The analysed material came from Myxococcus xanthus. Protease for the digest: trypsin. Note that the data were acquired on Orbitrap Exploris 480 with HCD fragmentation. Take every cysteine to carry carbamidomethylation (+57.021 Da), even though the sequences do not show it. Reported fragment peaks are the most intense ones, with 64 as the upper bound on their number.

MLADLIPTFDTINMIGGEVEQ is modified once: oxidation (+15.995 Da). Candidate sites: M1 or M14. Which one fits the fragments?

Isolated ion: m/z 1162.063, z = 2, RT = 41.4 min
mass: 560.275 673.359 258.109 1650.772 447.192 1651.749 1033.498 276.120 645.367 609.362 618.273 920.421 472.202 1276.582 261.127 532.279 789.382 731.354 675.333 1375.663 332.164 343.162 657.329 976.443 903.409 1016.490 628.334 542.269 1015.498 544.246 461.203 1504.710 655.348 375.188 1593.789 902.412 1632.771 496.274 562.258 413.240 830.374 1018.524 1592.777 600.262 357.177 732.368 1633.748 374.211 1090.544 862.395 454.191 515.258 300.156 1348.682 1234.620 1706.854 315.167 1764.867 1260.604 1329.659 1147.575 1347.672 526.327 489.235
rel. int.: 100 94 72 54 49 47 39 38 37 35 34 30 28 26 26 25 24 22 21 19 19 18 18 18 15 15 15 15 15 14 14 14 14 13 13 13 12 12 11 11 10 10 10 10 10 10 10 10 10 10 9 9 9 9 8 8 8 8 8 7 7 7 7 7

So it is M1: M[+15.9949]LADLIPTFDTINMIGGEVEQ. It is M1, and not M14, that fits b5 at 560.275, b6 at 673.359 and y15 at 1650.772.

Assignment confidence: 0.99
Identified fragments: 560.28: b5, 673.36: b6, 258.11: y2-H2O, 1650.77: y15, 447.19: b4, 276.12: y2, 645.37: a6, 609.36: b6-CH4SO, 618.27: y6, 261.13: b2, 532.28: a5, 731.35: y7, 675.33: int PTFDTI, 332.16: b3, 343.16: int GGEV, 976.44: y9, 542.27: b5-H2O, 461.20: int PTFD, 655.35: b6-H2O, 375.19: y3, 1593.79: b14+i, 1632.77: y15-H2O, 496.27: b5-CH4SO, 413.24: int LADL, 1018.52: b9, 1592.78: b14, 600.26: y6-H2O, 357.18: y3-H2O, 1633.75: y15-NH3, 862.40: y8, 300.16: int LAD, 1348.68: b12+i, 1234.62: b11, 1329.66: b12-H2O, 1347.67: b12